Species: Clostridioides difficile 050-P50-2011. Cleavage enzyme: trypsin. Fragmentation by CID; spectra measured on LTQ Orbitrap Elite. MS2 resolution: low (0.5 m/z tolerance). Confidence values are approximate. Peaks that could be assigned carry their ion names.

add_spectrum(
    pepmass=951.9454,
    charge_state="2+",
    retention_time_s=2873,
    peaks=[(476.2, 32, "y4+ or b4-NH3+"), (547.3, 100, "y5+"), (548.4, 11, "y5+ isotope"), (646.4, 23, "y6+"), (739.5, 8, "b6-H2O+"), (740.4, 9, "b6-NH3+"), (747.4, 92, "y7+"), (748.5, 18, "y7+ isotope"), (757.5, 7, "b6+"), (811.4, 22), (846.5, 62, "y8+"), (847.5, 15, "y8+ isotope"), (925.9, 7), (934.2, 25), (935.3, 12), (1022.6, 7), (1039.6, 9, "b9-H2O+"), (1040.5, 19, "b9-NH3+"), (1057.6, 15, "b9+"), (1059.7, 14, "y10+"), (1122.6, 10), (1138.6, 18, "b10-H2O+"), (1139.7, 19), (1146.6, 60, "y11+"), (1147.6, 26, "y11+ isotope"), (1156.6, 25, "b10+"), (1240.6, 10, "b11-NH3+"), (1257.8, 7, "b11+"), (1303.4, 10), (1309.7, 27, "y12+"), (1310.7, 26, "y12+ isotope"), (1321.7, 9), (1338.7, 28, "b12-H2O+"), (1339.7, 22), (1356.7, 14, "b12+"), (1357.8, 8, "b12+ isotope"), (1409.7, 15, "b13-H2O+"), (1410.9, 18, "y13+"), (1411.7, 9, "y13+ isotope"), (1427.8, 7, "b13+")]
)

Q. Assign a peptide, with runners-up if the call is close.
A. TYNNTYSNVVTVAGEDR, 99%

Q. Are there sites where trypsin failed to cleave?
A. No site was missed.

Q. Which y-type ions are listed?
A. y5, y6, y7, y8, y10, y11, y12 and y13.